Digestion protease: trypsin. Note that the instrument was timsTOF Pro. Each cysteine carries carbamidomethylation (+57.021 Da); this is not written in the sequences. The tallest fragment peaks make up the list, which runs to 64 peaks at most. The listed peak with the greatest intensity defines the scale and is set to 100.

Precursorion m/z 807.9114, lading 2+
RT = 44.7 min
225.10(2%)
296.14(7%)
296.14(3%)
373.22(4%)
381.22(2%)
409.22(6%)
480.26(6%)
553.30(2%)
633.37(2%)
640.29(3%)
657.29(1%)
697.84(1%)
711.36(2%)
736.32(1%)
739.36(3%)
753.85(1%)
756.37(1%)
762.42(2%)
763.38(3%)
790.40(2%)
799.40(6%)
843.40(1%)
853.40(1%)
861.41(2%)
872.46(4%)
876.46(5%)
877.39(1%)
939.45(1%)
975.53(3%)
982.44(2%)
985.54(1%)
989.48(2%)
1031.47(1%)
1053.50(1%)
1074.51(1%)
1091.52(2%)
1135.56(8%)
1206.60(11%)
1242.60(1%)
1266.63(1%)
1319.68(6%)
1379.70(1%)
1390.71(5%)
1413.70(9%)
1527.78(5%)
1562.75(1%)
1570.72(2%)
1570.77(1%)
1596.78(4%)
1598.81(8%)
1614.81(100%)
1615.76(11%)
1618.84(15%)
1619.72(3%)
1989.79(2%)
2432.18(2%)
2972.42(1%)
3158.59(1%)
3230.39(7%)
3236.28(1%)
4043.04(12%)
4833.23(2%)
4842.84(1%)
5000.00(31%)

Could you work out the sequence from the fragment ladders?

For the precursor at m/z 807.9114 in charge state 2+, the neutral mass is 1613.808 Da.

y ions in order from the C-terminus, measured from water plus a proton (19.018):
y 373.22: +354.20 = an unread stretch
y 633.37: +260.15 = a gap that fits F + L/I (order open)
y 762.42: +129.05 = E
y 876.46: +114.04 = N
y 975.53: +99.07 = V
y 1135.56: +160.03 = C(+57.02)
y 1206.60: +71.04 = A
y 1319.68: +113.08 = L/I
y 1390.71: +71.03 = A
y 1527.78: +137.07 = H
Last y ion to whole peptide (MH+): 87.04 = S

b ladder, read from the N-terminal end, beginning with a proton (1.007):
b2 225.10: +224.09 = a gap that fits H + S (order open)
b3 296.14: +71.04 = A
b4 409.22: +113.08 = L/I
b5 480.26: +71.04 = A
b6 640.29: +160.03 = C(+57.02)
b7 739.36: +99.07 = V
b8 853.40: +114.04 = N
b9 982.44: +129.04 = E
b11 1242.60: +260.16 = a gap that fits F + L/I (order open)
Subtracting water and the last b ion from MH+: 354.20 = an unread stretch

Reading, N- to C-terminus: SHALACVNE<gap 260.16><gap 354.20> (unresolved stretches are given as masses). Mass does not tell L from I, so L stands for either.

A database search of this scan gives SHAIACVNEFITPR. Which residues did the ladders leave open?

260.16 Da is FI, whose residues add up to 260.152.
354.20 Da is TPR, whose residues add up to 354.202.
The whole peptide comes to 1613.798 Da, against 1613.808 measured.

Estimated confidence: near certain, 99%
Interpreted peaks:
| m/z | ion |
|---|---|
| 225.10 | b2 |
| 296.14 | b3 |
| 373.22 | y3 |
| 381.22 | a4 |
| 409.22 | b4 |
| 480.26 | b5 |
| 633.37 | y5 |
| 640.29 | b6 |
| 711.36 | a7 |
| 739.36 | b7 |
| 762.42 | y6 |
| 799.40 | parent-NH3++ |
| 853.40 | b8 |
| 876.46 | y7 |
| 975.53 | y8 |
| 982.44 | b9 |
| 1135.56 | y9 |
| 1206.60 | y10 |
| 1242.60 | b11 |
| 1319.68 | y11 |
| 1390.71 | y12 |
| 1527.78 | y13 |
| 1614.81 | parent |